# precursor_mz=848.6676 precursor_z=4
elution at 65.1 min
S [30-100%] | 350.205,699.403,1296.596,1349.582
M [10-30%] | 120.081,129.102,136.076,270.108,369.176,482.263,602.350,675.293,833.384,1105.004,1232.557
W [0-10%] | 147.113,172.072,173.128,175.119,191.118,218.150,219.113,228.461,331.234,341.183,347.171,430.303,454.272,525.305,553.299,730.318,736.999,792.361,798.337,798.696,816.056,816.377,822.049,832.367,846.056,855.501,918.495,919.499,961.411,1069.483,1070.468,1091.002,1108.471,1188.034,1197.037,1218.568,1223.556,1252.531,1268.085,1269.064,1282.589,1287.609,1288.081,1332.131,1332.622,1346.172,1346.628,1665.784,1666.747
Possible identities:
1. GNLAHCYSAEELVHRDCLQAPSAAGVPGDVLAK | 90%
PTMs: none | Monoisotopic mass: 3390.6449 Da | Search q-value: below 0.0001 | Taxon: Homo sapiens | Neutral mass: 3390.641 Da
Ion assignments: 147.113 = y(1), 218.150 = y(2), 331.234 = y(3), 430.303 = y(4), 602.350 = y(6), 699.403 = y(7), 350.205 = y(7)++, 172.072 = b(2), 129.102 = y(1)-H2O, 270.108 = int. PGD, 369.176 = int. VPGD, 482.263 = int. PGDVL, 553.299 = int. PGDVLA, 136.076 = imm(Y)
Likely co-fragmented peptide: FAQPGSFEYEYAMR (2+, m/z 848.38): 175.119 = y(1), 219.113 = b(2), 347.171 = b(3), 832.367 = y(6), 961.411 = y(7), 1108.471 = y(8), 1252.531 = y(10), 1349.582 = y(11)

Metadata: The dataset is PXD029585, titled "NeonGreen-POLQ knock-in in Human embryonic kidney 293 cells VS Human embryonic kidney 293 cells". The sample comes from Homo sapiens. The sample: strain: HEK-293T; material: nuclear extract; extract: mNeonGreen-Trap immunoprecipitation. Cleaved with trypsin. Data were collected with HCD fragmentation on Orbitrap Exploris 480.